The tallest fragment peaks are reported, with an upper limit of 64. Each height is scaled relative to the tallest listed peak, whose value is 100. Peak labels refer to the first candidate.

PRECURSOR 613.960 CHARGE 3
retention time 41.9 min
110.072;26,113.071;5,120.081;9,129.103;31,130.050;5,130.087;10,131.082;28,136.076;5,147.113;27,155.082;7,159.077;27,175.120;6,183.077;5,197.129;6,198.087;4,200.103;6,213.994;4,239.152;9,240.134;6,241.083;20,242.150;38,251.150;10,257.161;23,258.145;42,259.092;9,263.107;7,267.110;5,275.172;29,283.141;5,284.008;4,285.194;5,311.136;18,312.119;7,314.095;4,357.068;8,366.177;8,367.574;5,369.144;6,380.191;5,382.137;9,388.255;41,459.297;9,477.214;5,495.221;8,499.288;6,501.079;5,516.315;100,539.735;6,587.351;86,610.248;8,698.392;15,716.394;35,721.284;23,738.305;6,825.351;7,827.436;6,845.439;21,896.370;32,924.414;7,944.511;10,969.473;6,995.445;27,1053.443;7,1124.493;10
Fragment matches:
147.113,y1 +K
275.172,y2 +Q
388.255,y3 +L
459.297,y4 +A
516.315,y5 +G
587.351,y6 +A
716.394,y7 +E
845.439,y8 +E
944.511,y9 +V
159.077,b2 +AS
896.370,b8
995.445,b9 +V
1124.493,b10 +E
129.103,y1-H2O
130.087,y1-NH3
257.161,y2-H2O
258.145,y2-NH3
499.288,y5-NH3
698.392,y7-H2O
131.082,a2
200.103,int(AGA)
241.083,int(EE-H2O)
242.150,int(LQ)
251.150,int(LH)
259.092,int(EE)
267.110,int(HE)
366.177,int(DLH)
380.191,int(LHE)
382.137,int(HED)
495.221,int(DLHE)
110.072,imm. H
Best match: ASQDLHEDVEEAGALQK
How sure: 0.99
Alternative assignments: none in contention
Modified residues: none; Chemical formula: C76H122N22O31; Taxon: Homo sapiens; Observed mass: 1838.858 Da

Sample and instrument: The sample was prepared from Homo sapiens. Peptide fragmentation: HCD.